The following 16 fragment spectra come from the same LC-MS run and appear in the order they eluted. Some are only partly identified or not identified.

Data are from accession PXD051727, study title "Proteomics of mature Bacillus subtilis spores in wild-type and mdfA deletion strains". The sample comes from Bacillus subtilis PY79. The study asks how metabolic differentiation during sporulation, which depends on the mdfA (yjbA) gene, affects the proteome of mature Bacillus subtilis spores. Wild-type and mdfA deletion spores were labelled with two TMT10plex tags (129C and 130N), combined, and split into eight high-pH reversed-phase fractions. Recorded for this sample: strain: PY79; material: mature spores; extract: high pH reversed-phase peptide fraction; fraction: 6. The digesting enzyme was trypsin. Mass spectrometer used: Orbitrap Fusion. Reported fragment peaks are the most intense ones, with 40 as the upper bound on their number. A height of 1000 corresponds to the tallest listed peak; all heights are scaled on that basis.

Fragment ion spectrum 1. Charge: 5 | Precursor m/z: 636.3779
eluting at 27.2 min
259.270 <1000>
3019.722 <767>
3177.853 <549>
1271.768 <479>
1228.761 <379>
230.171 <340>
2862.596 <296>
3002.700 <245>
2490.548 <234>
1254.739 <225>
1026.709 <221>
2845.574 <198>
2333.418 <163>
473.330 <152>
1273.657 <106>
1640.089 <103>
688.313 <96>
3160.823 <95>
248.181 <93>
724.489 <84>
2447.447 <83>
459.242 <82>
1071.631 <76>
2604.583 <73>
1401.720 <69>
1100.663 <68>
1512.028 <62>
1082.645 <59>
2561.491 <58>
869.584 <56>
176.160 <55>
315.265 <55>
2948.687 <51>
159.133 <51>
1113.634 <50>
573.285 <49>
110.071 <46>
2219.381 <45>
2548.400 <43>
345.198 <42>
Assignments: immonium H at 110.071, whole tag at 230.171, b1 at 345.198, b2 at 459.242, y2 at 473.330, b3 at 573.285, b4 at 688.313, y5 at 1026.709, b7 at 1273.657, b8 at 1401.720, y7 at 1512.028, y8 at 1640.089, y13 at 2490.548, parent at 3177.853
Call: (+229.16)-N(+0.98)NNN(+0.98)NK(+229.16)NQHQQK(+229.16)PVK(+229.16)PK(+229.16)
Estimated probability: 0.80
Competing matches: (+229.16)-N(+0.98)NNNNK(+229.16)N(+0.98)QHQQK(+229.16)PVK(+229.16)PK(+229.16) (0.05)
Same sequence; the site is what is uncertain.
Protein's organism: Bacillus subtilis

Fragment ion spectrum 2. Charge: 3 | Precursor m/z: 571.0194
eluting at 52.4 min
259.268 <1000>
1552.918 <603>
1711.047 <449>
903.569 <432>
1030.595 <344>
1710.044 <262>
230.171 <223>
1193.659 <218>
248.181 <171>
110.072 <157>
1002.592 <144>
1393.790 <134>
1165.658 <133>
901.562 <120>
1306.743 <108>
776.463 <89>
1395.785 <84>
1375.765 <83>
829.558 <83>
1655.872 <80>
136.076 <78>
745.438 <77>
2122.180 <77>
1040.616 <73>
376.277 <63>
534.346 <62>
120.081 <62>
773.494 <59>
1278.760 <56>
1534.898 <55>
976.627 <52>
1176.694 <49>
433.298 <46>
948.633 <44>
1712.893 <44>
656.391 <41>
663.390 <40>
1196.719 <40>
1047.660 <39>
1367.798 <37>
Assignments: immonium F at 120.081, whole tag at 230.171, y1 at 376.277, y2 at 433.298, y3 at 534.346, y4 at 663.390, b3 at 829.558, a4 at 948.633, b4 at 976.627, b5 at 1047.660, y8 at 1367.798, parent at 1710.044, parent 13C at 1711.047
Call: (+229.16)-LK(+229.16)EFAETGK(+229.16) as its M+1 isotope
Estimated probability: 0.90
Bond coverage: 7 of 8
Protein's organism: Bacillus subtilis

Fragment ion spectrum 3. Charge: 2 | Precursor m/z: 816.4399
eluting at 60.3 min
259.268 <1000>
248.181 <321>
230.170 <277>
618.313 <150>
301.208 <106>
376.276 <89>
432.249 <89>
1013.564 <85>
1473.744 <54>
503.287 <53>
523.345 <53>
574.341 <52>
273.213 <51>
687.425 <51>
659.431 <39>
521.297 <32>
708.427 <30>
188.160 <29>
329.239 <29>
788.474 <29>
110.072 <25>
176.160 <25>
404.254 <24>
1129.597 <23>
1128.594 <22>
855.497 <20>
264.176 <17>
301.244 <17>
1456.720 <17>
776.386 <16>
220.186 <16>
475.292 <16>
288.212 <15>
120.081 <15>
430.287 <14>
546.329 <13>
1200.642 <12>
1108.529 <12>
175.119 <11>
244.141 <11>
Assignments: immonium F at 120.081, whole tag at 230.170, a1 at 273.213, b1 at 301.208, y1 at 376.276, a2 at 404.254, b2 at 432.249, a3 at 475.292, b3 at 503.287, y2 at 523.345, b4 at 618.313, y4 at 708.427, b6 at 776.386, y5 at 855.497, y7 at 1013.564, b9 at 1108.529, y8 at 1128.594, y8 13C at 1129.597
Call: (+229.16)-AMAN(+0.98)GTFGQFK(+229.16) as its M+1 isotope
Estimated probability: 0.90
Bond coverage: 8 of 10
Protein's organism: Bacillus subtilis

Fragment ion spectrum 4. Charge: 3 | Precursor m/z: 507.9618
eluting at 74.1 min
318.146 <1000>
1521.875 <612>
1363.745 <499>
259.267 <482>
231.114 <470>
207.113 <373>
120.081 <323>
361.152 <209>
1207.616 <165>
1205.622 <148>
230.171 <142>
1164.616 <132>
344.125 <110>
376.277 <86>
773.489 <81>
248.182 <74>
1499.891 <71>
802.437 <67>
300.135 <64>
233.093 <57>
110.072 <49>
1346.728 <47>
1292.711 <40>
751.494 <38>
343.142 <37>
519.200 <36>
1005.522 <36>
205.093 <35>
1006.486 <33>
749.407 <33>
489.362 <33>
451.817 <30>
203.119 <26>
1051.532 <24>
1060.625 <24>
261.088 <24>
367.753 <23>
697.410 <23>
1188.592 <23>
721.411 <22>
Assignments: none made
Call: not identified

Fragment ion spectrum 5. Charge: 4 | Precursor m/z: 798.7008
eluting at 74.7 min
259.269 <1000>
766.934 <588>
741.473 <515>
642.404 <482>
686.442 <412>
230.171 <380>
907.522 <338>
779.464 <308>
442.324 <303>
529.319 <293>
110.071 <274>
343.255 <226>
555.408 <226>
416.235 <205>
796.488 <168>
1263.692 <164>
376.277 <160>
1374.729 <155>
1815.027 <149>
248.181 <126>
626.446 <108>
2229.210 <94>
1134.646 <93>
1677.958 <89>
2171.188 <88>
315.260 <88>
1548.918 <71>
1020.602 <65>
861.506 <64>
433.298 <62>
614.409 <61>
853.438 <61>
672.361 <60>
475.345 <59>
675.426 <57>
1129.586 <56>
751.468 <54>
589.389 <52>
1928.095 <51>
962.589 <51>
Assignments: immonium H at 110.071, whole tag at 230.171, y1 at 376.277, b2 at 416.235, y2 at 475.345, b3 at 529.319, y3 at 589.389, a4 at 614.409, b4 at 642.404, y4 at 686.442, a5 at 751.468, b5 at 779.464, b6 at 907.522, y6 at 962.589, b7 at 1020.602, b8 at 1134.646, b9 at 1263.692, y9 at 1548.918, y10 at 1677.958, y11 at 1815.027, y12 at 1928.095, y14 at 2171.188, b15 at 2229.210
Call: (+229.16)-ADLIHQINELHENK(+229.16)DYLPNVK(+229.16) as its M+1 isotope
Estimated probability: 0.99
Bond coverage: 16 of 20
Protein's organism: Bacillus subtilis

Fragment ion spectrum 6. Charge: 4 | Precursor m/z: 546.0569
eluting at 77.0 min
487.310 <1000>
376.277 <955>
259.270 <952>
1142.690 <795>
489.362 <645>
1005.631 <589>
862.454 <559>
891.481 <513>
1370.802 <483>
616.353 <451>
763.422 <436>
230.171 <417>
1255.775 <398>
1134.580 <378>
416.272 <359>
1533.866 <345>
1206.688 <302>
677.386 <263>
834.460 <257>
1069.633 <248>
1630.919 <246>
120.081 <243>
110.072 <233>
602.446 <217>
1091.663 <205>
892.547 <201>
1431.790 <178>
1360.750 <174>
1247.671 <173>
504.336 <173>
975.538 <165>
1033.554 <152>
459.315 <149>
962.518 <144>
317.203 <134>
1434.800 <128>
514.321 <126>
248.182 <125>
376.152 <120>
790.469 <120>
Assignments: none made
Call: no peptide assigned

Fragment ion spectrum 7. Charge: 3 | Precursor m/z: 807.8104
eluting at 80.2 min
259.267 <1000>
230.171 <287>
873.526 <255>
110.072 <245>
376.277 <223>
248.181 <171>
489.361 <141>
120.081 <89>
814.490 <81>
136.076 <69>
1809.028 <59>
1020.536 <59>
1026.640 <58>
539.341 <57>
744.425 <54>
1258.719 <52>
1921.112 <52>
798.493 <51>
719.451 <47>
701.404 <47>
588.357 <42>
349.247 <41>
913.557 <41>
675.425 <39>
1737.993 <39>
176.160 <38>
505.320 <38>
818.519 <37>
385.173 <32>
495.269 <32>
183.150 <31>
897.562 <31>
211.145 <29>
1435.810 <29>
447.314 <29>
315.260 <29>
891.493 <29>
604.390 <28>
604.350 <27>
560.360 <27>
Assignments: immonium H at 110.072, whole tag at 230.171, y1 at 376.277, int(PTAD) at 385.173, y2 at 489.361, a4 at 560.360, b4 at 588.357, y3 at 604.390, y4 at 675.425, b5 at 701.404, b6 at 814.490, y6 at 873.526, b7 at 913.557, b8 at 1026.640, y11 at 1258.719, b13 at 1435.810
Call: (+229.16)-STGLP(+15.99)LVLHGGTGIPTADIK(+229.16)
Estimated probability: 0.70

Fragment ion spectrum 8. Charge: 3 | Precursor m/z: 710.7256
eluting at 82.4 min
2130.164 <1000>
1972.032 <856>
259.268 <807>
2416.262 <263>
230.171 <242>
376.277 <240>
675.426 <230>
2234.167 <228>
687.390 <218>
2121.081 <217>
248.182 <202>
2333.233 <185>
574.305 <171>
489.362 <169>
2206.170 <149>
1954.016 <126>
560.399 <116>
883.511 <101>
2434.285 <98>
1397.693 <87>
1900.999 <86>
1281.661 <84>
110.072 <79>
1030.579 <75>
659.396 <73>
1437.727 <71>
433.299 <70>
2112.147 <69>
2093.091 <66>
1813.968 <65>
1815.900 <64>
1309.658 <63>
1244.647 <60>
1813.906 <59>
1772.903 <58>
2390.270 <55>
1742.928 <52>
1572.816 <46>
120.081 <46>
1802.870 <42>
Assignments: immonium F at 120.081, whole tag at 230.171, y1 at 376.277, y2 at 433.299, b10 at 1030.579, y10 at 1244.647, a13 at 1281.661, b13 at 1309.658, b14 at 1437.727, y14 at 1572.816, y16 at 1742.928, y17 at 1813.968, parent at 2130.164
Call: (+229.16)-SAGLSGAISGGAEQLFGK(+229.16), carrying a sodium ion in place of a proton (+21.982 Da) at an undetermined site
Estimated probability: 0.40

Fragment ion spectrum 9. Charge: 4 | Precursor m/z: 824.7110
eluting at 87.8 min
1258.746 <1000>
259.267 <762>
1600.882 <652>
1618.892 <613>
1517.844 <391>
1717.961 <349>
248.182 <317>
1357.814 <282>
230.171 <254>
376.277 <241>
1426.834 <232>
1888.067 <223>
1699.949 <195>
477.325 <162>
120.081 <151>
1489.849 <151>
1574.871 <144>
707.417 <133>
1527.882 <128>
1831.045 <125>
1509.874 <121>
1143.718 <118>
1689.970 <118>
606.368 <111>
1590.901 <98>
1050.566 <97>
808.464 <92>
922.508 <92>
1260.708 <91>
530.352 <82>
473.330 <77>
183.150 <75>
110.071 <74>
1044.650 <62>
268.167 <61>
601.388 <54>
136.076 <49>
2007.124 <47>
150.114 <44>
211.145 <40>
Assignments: immonium F at 120.081, int(PL-CO) at 183.150, int(PL) at 211.145, whole tag at 230.171, int(PLG) at 268.167, y1 at 376.277, y2 at 477.325, y3 at 606.368, y4 at 707.417, y5 at 808.464, y6 at 922.508, b6 at 1044.650, y8 at 1050.566, b7 at 1143.718, b8 at 1258.746, y10 at 1260.708, b9 at 1357.814, a10 at 1489.849, b10 at 1517.844, a11 at 1590.901, b11-H2O at 1600.882, b11 at 1618.892, a12 at 1689.970, b12-H2O at 1699.949, b12 at 1717.961, b13 at 1831.045, b14 at 1888.067
Call: (+229.16)-ELK(+229.16)GTGVDVC(+57.02)TVIGFPLGANTTETK(+229.16) as its M+1 isotope
Estimated probability: 0.99
Bond coverage: 17 of 24
Protein's organism: Bacillus subtilis

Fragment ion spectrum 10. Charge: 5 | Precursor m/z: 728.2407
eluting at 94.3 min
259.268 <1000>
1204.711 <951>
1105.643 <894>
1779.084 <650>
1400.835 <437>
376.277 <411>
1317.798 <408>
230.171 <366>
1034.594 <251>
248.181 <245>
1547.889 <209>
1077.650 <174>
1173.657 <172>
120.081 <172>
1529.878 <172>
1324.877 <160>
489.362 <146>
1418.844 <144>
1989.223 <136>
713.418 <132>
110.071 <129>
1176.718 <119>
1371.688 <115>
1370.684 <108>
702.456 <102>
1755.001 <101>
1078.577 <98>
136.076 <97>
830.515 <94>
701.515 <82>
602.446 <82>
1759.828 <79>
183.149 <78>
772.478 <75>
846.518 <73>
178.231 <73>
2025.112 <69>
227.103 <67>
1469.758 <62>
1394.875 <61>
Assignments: immonium H at 110.071, immonium F at 120.081, int(PE) at 227.103, whole tag at 230.171, y1 at 376.277, y2 at 489.362, y3 at 602.446, y4 at 701.515, b2 at 702.456, b4 at 830.515, a7 at 1077.650, b7 at 1105.643, a8 at 1176.718, b8 at 1204.711, b9 at 1317.798, y7 at 1324.877, b10-H2O at 1400.835, b10 at 1418.844, b11-H2O at 1529.878, b11 at 1547.889, y11 at 1779.084, y13 at 1989.223
Call: (+229.16)-K(+229.16)DGAFGAVLTEVPIPEIDK(+229.16)HEVLIK(+229.16) as its M+2 isotope
Estimated probability: 0.99
Bond coverage: 14 of 24
Protein's organism: Bacillus subtilis

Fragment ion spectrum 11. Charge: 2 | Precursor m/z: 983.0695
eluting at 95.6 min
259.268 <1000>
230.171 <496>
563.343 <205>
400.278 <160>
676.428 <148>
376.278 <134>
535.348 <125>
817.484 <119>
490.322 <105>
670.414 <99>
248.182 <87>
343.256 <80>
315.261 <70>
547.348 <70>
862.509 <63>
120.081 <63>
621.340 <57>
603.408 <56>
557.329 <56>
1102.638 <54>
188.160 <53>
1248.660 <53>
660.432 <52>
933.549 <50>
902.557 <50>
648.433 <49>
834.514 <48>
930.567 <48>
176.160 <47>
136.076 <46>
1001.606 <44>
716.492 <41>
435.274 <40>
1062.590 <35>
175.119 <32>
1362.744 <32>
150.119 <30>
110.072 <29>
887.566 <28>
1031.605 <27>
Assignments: immonium Y at 136.076, whole tag at 230.171, a1 at 315.261, b1 at 343.256, y1 at 376.278, b2 at 400.278, y2 at 490.322, a3 at 535.348, b3 at 563.343, y3 at 603.408, a4 at 648.433, b4 at 676.428, y4 at 716.492, a5 at 834.514, b5 at 862.509, y6 at 902.557, b6 at 933.549, y7 at 1031.605, b7 at 1062.590, y8 at 1102.638, b9 at 1248.660
Call: (+229.16)-LGYLWAEGELINK(+229.16) as its M+1 isotope
Estimated probability: 0.99
Bond coverage: 11 of 12
Protein's organism: Bacillus subtilis

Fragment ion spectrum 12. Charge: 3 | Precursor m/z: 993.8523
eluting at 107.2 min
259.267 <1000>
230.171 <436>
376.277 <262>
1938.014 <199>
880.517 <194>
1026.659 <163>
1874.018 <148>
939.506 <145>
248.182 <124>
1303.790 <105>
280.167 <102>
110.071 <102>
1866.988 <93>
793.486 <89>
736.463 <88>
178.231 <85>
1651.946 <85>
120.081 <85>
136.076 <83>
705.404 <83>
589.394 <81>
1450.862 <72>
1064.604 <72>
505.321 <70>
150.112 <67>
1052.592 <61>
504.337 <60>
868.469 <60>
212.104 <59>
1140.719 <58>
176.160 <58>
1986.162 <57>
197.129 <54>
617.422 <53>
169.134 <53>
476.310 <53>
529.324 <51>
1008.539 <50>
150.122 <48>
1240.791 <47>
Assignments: immonium F at 120.081, immonium Y at 136.076, whole tag at 230.171, y1 at 376.277, b2 at 476.310, y2 at 505.321, b3 at 589.394, y4 at 705.404, b4 at 736.463, b5 at 793.486, y5 at 868.469, b6 at 880.517, y6 at 939.506, y7 at 1052.592, b8 at 1064.604
Call: (+229.16)-VFLFGSPSYTN(+0.98)IGDQAIAYAEEK(+229.16)
Estimated probability: 0.60
Competing matches: (+229.16)-VFLFGSPSYTNIGDQAIAYAEEK(+229.16) as its M+1 isotope (0.15); (+229.16)-VFLFGSPSYTNIGDQ(+0.98)AIAYAEEK(+229.16) (0.15)
Either deamidation, or the instrument picked a heavier isotope.
Protein's organism: Bacillus subtilis

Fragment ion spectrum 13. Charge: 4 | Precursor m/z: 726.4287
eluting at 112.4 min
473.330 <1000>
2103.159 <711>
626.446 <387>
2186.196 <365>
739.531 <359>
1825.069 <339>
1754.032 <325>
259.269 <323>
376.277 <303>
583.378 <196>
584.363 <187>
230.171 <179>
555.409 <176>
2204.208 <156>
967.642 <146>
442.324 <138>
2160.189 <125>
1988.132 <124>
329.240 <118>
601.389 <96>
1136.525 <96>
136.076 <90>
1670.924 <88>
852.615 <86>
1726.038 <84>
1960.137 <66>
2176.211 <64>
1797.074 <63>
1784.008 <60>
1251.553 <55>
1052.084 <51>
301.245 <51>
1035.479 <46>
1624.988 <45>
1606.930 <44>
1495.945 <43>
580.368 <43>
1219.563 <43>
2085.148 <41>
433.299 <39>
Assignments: whole tag at 230.171, y1 at 376.277, y2 at 433.299, y3 at 580.368, b10-CH4SO at 1606.930, b10 at 1670.924, b11 at 1784.008
Call: (+229.16)-ELLK(+229.16)HELSM(+15.99)N(+0.98)LLLEALFGK(+229.16)
Estimated probability: 0.60

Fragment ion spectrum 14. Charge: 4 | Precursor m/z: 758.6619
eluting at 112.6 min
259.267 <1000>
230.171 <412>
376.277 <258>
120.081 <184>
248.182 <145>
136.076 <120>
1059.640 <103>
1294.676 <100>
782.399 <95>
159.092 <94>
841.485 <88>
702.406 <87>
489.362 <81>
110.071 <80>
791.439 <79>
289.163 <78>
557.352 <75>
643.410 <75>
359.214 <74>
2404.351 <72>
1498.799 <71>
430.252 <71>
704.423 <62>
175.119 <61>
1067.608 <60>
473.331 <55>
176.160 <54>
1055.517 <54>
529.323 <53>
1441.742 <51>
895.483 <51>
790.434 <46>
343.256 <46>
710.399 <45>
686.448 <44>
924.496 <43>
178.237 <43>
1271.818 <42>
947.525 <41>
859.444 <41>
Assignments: immonium F at 120.081, whole tag at 230.171, y1 at 376.277, b4 at 782.399, b5 at 895.483, b6 at 1055.517
Call: (+229.16)-FFEEIC(+57.02)LLDQAFVK(+229.16)NPDEK(+229.16) as its M+2 isotope
Estimated probability: 0.55

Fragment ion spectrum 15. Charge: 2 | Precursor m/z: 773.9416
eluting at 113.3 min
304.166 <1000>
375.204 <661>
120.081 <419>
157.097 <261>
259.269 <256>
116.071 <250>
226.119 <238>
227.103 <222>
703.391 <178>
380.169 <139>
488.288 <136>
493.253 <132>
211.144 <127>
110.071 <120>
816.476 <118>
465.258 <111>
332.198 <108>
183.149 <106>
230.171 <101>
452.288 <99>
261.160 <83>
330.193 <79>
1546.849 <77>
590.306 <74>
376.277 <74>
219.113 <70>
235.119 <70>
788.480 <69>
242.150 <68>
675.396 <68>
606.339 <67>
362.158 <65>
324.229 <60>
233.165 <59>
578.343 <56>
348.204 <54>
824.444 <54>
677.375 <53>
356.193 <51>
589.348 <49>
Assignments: whole tag at 230.171, y5 at 590.306, y10-H2O++ at 606.339, b10-H2O++ at 677.375, y6 at 703.391
Call: (+229.16)-SLERQLAAIC(+57.02)R as its M+1 isotope
Estimated probability: 0.60

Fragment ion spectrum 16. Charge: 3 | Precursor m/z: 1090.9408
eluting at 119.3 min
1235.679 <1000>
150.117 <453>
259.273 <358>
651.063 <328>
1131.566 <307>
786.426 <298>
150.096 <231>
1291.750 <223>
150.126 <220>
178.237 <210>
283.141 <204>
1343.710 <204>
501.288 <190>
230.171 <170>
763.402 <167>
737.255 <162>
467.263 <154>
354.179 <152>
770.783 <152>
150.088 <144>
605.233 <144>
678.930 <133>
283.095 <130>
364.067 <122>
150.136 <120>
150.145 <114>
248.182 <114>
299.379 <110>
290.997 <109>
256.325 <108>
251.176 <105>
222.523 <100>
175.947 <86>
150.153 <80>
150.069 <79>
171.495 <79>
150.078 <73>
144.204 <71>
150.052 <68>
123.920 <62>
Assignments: none made
Call: no peptide assigned